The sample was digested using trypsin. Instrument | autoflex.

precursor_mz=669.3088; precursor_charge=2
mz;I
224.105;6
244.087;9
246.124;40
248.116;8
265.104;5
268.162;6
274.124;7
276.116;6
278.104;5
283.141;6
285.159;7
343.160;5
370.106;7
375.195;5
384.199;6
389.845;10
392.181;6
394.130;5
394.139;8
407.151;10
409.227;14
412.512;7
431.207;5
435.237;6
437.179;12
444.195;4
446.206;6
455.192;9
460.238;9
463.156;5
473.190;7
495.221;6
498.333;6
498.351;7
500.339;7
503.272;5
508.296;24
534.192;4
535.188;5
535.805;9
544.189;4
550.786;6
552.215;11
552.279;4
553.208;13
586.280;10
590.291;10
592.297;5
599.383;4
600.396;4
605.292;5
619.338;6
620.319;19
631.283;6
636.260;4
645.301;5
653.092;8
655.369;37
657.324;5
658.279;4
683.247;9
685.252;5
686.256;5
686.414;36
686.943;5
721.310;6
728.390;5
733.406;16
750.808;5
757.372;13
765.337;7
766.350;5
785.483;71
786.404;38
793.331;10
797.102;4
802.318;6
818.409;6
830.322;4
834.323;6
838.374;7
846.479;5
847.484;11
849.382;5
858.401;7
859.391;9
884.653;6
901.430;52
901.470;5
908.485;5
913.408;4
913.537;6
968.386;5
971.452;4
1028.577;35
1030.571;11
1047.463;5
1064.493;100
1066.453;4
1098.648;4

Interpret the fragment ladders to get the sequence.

Neutral precursor mass: 1336.603 Da, from m/z 669.3088 at charge 2+.

y ions read from the C-terminal end; the starting point is water plus a proton (19.018):
y? 409.227: +390.209 = a gap, left open
y? 508.296: +99.069 = V
y? 655.369: +147.073 = F
y? 786.404: +131.035 = M
y? 901.430: +115.026 = D
y? 1064.493: +163.063 = Y
Subtract the last y ion from the whole peptide (MH+): 273.12 = a mass that would fit C(+57.02) + L/I, or S + W

b ladder as read from the N-terminus, with a proton (1.007) as the base:
b2 274.124: +273.117 = a mass that would fit C(+57.02) + L/I, or S + W
b3 437.179: +163.055 = Y
b4 552.215: +115.036 = D
b5 683.247: +131.032 = M
b6 830.322: +147.075 = F
b8 1066.453: +236.131 = a mass that would fit H + V
From the last b ion to the whole peptide (MH+, less water): 253.15 = a mass that would fit P + R

b 1066.453 plus y 409.227 differs from the neutral mass plus two protons by 137.06 = H

Together the steps give [273.117]YDMFVH[253.15], with each open stretch written as its mass.

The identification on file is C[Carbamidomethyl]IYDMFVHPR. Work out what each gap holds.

273.117 = C[Carbamidomethyl]I (calculated 273.115)
253.15 = PR (calculated 253.154)
Peptide mass: 1336.606 Da (calculated).

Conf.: 99%
Marked peaks:
y8: 1064.493
y7: 901.430
a2: 246.124
y6: 786.404
y5: 655.369
y4: 508.296
y3: 409.227
b3: 437.179
b4: 552.215
b5: 683.247
int. DMF: 394.139
b2: 274.124
int. FVH: 384.199
int. IYD: 392.181
a6: 802.318
y8-NH3: 1047.463
b6: 830.322
b4-H2O: 534.192
b8: 1066.453